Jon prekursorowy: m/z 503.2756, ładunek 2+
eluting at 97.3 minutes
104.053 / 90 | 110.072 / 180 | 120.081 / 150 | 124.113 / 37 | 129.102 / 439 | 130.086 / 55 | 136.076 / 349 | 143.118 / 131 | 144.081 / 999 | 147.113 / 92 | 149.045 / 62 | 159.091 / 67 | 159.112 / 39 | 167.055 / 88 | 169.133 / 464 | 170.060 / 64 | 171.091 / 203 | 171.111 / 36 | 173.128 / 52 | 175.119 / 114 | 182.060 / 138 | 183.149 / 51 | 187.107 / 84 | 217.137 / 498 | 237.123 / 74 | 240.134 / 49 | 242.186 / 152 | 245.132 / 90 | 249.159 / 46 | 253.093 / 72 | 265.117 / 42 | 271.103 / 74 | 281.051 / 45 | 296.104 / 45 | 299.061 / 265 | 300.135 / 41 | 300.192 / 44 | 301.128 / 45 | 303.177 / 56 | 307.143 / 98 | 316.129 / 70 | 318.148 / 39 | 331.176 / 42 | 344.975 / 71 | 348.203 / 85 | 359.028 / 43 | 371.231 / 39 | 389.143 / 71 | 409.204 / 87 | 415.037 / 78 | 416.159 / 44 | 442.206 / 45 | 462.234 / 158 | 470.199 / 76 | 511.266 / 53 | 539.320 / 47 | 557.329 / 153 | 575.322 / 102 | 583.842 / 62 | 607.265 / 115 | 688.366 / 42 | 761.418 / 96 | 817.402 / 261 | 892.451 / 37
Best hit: IMSVIKEW
ID confidence: toss-up, 50%
Observed mass: 1004.537 Da
Peaks accounted for:
104.053  M immonium
159.091  W immonium
217.137  a2
245.132  b2
316.129  y2-H2O
462.234  y3
575.322  y4
761.418  y6
892.451  y7

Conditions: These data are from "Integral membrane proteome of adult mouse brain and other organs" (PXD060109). The specimen is from Mus musculus. The digestion used trypsin.